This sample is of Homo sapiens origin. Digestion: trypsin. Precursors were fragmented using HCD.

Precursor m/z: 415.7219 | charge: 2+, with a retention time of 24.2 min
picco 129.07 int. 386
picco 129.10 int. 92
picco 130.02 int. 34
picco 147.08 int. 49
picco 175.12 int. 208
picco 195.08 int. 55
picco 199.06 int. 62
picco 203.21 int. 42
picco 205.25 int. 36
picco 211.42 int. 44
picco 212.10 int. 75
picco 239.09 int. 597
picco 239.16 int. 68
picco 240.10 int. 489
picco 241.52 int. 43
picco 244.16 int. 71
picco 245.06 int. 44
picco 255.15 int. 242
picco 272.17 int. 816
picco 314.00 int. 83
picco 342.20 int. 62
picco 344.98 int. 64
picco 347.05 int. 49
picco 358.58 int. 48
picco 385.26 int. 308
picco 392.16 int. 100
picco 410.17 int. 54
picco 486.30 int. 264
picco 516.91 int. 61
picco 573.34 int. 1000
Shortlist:
#1 EQSTLPR | 0.99
Calculated monoisotopic mass: 829.4294 Da | Precursor mass error: -0.2 ppm | Matched intensity: 61% | Protein's organism: Homo sapiens | Precursor neutral mass: 829.429 Da | Stretches of unproven order: E1-Q2
Assigned peaks: 175.12 (y1) | 240.10 (b2-H2O) | 255.15 (y2-NH3) | 272.17 (y2) | 342.20 (y6-H2O++) | 385.26 (y3) | 486.30 (y4) | 573.34 (y5)